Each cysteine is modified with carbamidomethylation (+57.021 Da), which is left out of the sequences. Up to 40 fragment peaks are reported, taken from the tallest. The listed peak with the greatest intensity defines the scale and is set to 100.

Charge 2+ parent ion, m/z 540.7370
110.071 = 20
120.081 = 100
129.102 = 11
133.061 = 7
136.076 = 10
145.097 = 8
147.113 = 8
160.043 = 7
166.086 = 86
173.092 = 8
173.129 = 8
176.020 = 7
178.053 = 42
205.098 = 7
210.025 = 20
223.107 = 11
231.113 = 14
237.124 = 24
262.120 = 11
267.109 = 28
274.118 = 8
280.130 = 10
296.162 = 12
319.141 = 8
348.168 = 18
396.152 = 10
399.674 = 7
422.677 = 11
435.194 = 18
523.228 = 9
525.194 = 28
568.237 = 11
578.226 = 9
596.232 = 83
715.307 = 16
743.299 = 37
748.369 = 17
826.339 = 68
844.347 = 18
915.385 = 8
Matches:
  HEEEAFTAF, almost certain
Modifications: none | Chemical formula: C49H65N11O17 | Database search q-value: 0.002 | Protein match: Small ribosomal subunit protein mS34 (Mrps34, Q9JIK9) | Measured neutral mass: 1079.459 Da | Cleavage: one end was not made by the enzyme | Order not fixed by the main ion series: H1-E2
Assigned peaks:
110.071 = 20 = imm H
120.081 = 100 = imm F
129.102 = 11 = unassigned
133.061 = 7 = unassigned
136.076 = 10 = unassigned
145.097 = 8 = int. TA-CO
147.113 = 8 = unassigned
160.043 = 7 = unassigned
166.086 = 86 = y_1
173.092 = 8 = int. TA
173.129 = 8 = unassigned
176.020 = 7 = unassigned
178.053 = 42 = unassigned
205.098 = 7 = unassigned
210.025 = 20 = unassigned
223.107 = 11 = unassigned
231.113 = 14 = unassigned
237.124 = 24 = y_2
262.120 = 11 = unassigned
267.109 = 28 = b_2
274.118 = 8 = unassigned
280.130 = 10 = unassigned
296.162 = 12 = unassigned
319.141 = 8 = unassigned
348.168 = 18 = unassigned
396.152 = 10 = b_3
399.674 = 7 = unassigned
422.677 = 11 = b_7 2+
435.194 = 18 = unassigned
523.228 = 9 = unassigned
525.194 = 28 = b_4
568.237 = 11 = a_5
578.226 = 9 = b_5-H2O
596.232 = 83 = b_5
715.307 = 16 = a_6
743.299 = 37 = b_6
748.369 = 17 = unassigned
826.339 = 68 = b_7-H2O
844.347 = 18 = b_7
915.385 = 8 = b_8

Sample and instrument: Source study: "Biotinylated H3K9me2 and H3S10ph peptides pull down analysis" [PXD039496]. The material is from Mus musculus. Mouse spermatogonial stem cells were differentiated in vitro for 48 h by co-culture with testicular somatic cells, and lysates were used for pull-down with biotinylated histone H3 peptides. Unmodified H3, H3K9me2 and H3S10ph peptide baits (three replicates each) were compared to identify modification-specific binding proteins. Sample conditions: strain: EGFP-SSC cell line; material: spermatogonial stem cell lysate; time: 48 h differentiation co-culture; extract: biotin-streptavidin peptide pull-down, on-bead digest. Proteolysis was carried out with trypsin. Instrument | Orbitrap Fusion Lumos. Processing: isotope clusters collapsed and converted to charge 1; other peaks left as measured.